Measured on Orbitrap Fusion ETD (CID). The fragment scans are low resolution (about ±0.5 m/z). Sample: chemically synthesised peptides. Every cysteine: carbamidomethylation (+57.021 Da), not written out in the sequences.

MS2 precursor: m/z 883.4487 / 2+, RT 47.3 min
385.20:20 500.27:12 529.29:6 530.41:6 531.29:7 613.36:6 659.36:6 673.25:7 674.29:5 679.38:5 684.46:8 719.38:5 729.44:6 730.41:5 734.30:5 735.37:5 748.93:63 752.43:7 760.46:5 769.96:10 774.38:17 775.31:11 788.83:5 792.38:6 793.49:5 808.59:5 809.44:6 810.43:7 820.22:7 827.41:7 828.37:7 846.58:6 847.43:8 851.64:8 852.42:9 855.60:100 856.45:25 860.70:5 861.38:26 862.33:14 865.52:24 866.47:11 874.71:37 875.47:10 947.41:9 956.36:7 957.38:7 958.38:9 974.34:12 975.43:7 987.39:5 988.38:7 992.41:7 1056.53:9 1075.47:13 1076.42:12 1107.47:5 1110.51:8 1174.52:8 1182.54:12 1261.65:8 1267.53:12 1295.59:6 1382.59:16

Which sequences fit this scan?
PFFLSVTLSDQNNQR (0.99)

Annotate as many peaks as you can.
y4 531.29, y5 659.36, y6 774.38, y7 861.38, y8 974.34, y9 1075.47, y10 1174.52, y11 1261.65, b7 792.38, b9 992.41, b10 1107.47, y8-18 956.36, y8-17 957.38, b6-18 673.25, precursor-18^2 874.71, y6+i 775.31, y7+i 862.33, y8+i 975.43

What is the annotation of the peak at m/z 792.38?
That peak, m/z 792.38, is b7: the first 7 residues (PFFLSVT), charge 1+.

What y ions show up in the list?
y4, y5, y6, y7, y8, y9, y10 and y11.

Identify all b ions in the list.
b7, b9 and b10.